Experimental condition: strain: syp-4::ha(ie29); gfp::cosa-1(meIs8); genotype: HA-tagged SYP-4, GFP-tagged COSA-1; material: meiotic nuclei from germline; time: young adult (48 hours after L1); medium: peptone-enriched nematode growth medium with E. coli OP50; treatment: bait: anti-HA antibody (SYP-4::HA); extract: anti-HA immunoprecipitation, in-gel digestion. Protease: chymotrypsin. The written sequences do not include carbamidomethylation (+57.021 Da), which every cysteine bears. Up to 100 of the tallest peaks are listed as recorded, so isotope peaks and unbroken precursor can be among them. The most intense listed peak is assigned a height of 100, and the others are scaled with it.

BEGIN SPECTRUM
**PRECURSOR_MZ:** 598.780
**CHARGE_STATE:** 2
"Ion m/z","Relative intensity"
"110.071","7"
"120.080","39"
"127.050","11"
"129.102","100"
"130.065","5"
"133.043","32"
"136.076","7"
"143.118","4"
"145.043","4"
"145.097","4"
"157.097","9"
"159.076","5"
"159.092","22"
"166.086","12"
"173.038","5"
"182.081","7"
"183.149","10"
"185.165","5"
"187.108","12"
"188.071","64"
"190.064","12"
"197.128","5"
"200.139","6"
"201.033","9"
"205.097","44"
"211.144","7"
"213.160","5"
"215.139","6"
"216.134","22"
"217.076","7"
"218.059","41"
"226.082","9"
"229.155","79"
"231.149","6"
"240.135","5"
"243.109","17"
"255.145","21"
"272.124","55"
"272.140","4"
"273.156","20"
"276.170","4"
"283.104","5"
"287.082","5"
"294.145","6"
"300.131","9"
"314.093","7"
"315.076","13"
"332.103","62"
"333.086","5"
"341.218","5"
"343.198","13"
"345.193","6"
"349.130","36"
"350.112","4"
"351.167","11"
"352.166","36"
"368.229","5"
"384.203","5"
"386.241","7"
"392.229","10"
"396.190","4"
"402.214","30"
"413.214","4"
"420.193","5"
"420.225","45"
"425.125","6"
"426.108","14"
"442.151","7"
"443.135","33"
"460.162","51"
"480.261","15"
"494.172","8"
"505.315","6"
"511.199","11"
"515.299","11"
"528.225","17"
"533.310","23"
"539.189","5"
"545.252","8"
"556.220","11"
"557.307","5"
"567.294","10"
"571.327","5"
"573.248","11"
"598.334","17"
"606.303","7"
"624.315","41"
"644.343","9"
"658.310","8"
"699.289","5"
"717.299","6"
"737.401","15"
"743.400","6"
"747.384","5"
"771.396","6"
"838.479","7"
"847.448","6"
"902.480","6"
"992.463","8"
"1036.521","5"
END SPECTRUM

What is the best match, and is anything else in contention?
CGNQIGSKFW
Probability correct: 0.99
Alternatives: none close

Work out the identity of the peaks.
* 205.097 = y1
* 352.166 = y2
* 480.261 = y3
* 567.294 = y4
* 624.315 = y5
* 737.401 = y6
* 1036.521 = y9
* 218.059 = b2
* 332.103 = b3
* 460.162 = b4
* 573.248 = b5
* 717.299 = b7
* 992.463 = b9
* 606.303 = y5-H2O
* 847.448 = y7-H2O
* 314.093 = b3-H2O
* 315.076 = b3-NH3
* 442.151 = b4-H2O
* 443.135 = b4-NH3
* 556.220 = b5-NH3
* 699.289 = b7-H2O
* 133.043 = a1
* 190.064 = a2
* 545.252 = a5
* 255.145 = internal-GSK-H2O
* 273.156 = internal-GSK
* 300.131 = internal-GNQ
* 386.241 = internal-IGSK
* 413.214 = internal-GNQI
* 420.225 = internal-GSKF
* 120.080 = Imm-F
* 159.092 = Imm-W